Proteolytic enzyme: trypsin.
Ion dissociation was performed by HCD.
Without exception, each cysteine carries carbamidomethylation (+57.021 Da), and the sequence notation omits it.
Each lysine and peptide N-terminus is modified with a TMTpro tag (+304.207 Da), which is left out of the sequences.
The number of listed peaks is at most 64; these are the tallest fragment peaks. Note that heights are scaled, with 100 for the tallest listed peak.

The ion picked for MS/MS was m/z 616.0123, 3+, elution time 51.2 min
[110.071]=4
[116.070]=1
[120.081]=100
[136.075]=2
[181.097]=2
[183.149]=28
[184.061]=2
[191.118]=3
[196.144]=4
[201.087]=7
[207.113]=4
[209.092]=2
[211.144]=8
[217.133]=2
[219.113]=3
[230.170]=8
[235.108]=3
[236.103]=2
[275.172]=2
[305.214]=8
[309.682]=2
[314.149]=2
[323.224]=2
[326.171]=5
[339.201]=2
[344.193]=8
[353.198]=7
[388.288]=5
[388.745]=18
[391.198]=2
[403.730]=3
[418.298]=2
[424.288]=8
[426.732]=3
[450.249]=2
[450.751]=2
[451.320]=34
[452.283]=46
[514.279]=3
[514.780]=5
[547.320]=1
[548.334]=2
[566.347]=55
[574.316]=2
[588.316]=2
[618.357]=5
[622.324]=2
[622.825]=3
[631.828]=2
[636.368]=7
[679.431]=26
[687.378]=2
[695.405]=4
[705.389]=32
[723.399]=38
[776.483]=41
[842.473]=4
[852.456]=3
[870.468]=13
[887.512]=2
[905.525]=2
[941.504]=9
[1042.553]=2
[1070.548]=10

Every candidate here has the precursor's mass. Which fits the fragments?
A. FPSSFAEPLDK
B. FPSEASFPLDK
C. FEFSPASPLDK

A: FPSSFAEPLDK. Matched b and y ion counts: 12 for A, 8 for B and 7 for C.

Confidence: firm
Identified fragments:
- imm F, 120.081
- PL-CO internal, 183.149
- FA-CO internal, 191.118
- AE internal, 201.087
- SF-CO internal, 207.113
- PL internal, 211.144
- FA internal, 219.113
- SF internal, 235.108
- intact tag, 305.214
- PLD internal, 326.171
- y4++, 388.745
- a1, 424.288
- y1, 451.320
- b1, 452.283
- y2-H2O, 548.334
- y2, 566.347
- b3-H2O, 618.357
- b3, 636.368
- y3, 679.431
- a4, 695.405
- b4-H2O, 705.389
- b4, 723.399
- y4, 776.483
- a5, 842.473
- b5-H2O, 852.456
- b5, 870.468
- y5-H2O, 887.512
- y5, 905.525
- b6, 941.504
- a7, 1042.553
- b7, 1070.548